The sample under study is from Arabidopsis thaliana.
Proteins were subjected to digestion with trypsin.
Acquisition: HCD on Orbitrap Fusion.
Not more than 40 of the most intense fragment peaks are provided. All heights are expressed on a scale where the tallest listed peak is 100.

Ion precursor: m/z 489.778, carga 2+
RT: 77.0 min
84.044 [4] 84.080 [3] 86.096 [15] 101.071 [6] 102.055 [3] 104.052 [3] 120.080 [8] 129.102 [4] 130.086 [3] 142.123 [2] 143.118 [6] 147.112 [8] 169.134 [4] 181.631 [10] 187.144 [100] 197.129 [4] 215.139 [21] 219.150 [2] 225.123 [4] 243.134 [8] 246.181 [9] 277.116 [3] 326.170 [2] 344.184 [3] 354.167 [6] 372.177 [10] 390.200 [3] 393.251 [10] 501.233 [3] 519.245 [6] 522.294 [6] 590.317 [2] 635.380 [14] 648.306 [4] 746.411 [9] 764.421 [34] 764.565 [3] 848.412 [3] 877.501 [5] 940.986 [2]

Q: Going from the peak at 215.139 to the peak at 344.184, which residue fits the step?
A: The step is 129.045; glutamate (E) has residue mass 129.043 and matches it.

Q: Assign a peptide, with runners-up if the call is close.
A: TLELEFVK
Match confidence: 99%
Alternative assignments: -

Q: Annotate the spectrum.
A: y_1 +K at 147.112; y_2 +V at 246.181; y_3 +F at 393.251; y_4 +E at 522.294; y_5 +L at 635.380; y_6 +E at 764.421; y_7 +L at 877.501; b_2 +TL at 215.139; b_3 +E at 344.184; y_1-H2O at 129.102; y_1-NH3 at 130.086; y_6-H2O at 746.411; b_2-H2O at 197.129; b_3-H2O at 326.170; a_2 at 187.144; int. LE-H2O at 225.123; int. LE at 243.134; int. EF at 277.116; int. ELE-H2O at 354.167; int. ELE at 372.177; int. LEF at 390.200; int. ELEF at 519.245; imm. E-H2O at 84.044; imm. K-NH3 at 84.080; imm. L/I at 86.096; imm. E at 102.055; imm. F at 120.080

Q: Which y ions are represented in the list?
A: y1, y2, y3, y4, y5, y6 and y7.

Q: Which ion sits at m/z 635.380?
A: That's y_5 at m/z 635.380, in other words the last 5 residues (LEFVK), charge 1+.

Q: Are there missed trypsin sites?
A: There are none.

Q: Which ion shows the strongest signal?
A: The annotation at m/z 187.144 is a_2, which stands for the first 2 residues (TL), charge 1+, minus CO.